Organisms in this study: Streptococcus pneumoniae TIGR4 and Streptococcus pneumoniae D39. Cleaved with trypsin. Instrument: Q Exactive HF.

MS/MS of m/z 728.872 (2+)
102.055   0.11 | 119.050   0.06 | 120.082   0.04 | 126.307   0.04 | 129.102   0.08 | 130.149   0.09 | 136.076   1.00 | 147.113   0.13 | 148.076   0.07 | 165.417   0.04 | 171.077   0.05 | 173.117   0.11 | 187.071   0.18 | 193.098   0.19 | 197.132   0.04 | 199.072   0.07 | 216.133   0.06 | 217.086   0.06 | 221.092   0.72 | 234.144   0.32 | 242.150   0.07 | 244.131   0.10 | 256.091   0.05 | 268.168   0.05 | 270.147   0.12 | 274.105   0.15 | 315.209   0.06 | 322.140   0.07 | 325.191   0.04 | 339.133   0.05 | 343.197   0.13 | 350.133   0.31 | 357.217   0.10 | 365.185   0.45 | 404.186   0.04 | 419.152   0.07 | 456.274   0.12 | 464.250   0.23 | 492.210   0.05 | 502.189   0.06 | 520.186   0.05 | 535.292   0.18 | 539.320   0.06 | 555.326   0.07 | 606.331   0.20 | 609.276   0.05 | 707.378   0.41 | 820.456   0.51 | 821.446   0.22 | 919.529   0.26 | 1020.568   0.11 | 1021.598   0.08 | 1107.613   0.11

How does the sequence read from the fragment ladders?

The precursor is at m/z 728.872, its charge is 2+, and its neutral mass is 1455.729 Da.

Reading the y ions from the C-terminus, with water plus a proton (19.018) as the start:
y1 147.113: +128.095 = K
y2 234.144: +87.031 = S
y3 365.185: +131.041 = M
y4 464.250: +99.065 = V
y5 535.292: +71.042 = A
y6 606.331: +71.039 = A
y7 707.378: +101.047 = T
y8 820.456: +113.078 = L/I
y9 919.529: +99.073 = V
y10 1020.568: +101.039 = T
y11 1107.613: +87.045 = S
Remaining mass between the last y ion and MH+: 349.12 = possibly W + Y

The b series goes from the N-terminus, and its starting value is a proton (1.007):
b2 221.092: +220.085 = possibly G + Y
b3 350.133: +129.041 = E

That gives <gap 220.085>ESTVLTAAVMSK; these steps do not settle the rest. L = Leu or Ile.

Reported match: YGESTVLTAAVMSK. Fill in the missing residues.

The gap of 220.085 is YG, calculated 220.085.
Calculated mass 1455.728 Da; observed 1455.729 Da.

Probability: 99%
Identified fragments:
147.113	y1
234.144	y2
365.185	y3
464.250	y4
535.292	y5
606.331	y6
707.378	y7
820.456	y8
919.529	y9
1020.568	y10
1107.613	y11
221.092	b2
350.133	b3
129.102	y1-H2O
216.133	y2-H2O
419.152	b4-H2O
193.098	a2
322.140	a3
187.071	int(GE)
242.150	int(AAV)
244.131	int(TAA)
256.091	int(GES-H2O)
274.105	int(GES)
343.197	int(TAAV)
102.055	Imm-E
136.076	Imm-Y